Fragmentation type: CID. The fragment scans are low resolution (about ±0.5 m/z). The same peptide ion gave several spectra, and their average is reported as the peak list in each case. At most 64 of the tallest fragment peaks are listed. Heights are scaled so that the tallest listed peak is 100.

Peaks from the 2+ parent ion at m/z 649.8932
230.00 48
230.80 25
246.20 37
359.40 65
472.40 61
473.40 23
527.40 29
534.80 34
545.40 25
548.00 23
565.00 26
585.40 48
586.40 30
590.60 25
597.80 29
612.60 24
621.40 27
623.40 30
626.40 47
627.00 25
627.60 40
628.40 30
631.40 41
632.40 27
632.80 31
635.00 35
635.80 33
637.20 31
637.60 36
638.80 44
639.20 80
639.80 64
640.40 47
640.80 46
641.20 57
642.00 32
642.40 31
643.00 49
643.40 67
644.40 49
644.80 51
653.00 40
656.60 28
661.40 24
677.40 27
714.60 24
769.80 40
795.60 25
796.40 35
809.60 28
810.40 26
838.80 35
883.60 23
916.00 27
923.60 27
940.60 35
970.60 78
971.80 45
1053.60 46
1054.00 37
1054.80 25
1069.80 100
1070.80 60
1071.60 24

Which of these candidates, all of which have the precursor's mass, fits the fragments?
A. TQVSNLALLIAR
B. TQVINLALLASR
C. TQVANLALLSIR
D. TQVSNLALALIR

Chosen: A (TQVSNLALLIAR).

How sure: 99%
Labelled peaks:
b2: 230.00
y2: 246.20
y3: 359.40
y4: 472.40
y4 iso1: 473.40
y5: 585.40
y11-H2O++: 590.60
parent-H2O++: 641.20
b6: 643.40
y6: 656.60
b7: 714.60
y7: 769.80
b8-H2O: 809.60
y8: 883.60
b9-NH3: 923.60
b9: 940.60
y9: 970.60
b10: 1053.60
y10: 1069.80
y10 iso1: 1070.80